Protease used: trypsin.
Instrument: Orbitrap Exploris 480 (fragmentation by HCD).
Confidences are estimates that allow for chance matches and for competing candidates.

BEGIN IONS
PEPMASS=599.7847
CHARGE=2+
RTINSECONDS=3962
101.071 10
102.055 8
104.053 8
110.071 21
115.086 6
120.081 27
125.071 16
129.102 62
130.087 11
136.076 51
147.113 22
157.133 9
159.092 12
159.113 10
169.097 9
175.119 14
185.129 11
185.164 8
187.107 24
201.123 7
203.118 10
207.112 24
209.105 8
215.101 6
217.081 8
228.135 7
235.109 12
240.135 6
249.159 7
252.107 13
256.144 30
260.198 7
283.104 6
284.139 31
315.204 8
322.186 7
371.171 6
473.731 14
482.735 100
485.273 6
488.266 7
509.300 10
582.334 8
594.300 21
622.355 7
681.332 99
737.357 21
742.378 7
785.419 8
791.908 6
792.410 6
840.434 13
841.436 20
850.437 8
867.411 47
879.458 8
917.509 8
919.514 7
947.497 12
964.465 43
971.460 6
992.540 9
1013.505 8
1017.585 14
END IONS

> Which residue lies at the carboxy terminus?
R, that is, arginine.

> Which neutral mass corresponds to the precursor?
Subtract 1.00728 from the m/z and multiply the result by 2: 1197.555 Da.

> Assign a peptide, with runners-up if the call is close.
YAPWSGGFGTR (very strong, 99%)

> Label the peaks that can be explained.
120.08	F immonium
136.08	Y immonium
159.09	W immonium
169.10	int. AP
175.12	y1
207.11	a2
235.11	b2
256.14	int. PW-28
284.14	int. PW
371.17	int. PWS
473.73	y9-18^2
482.74	y9^2
594.30	y6
681.33	y7
867.41	y8
964.47	y9

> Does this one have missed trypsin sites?
None present.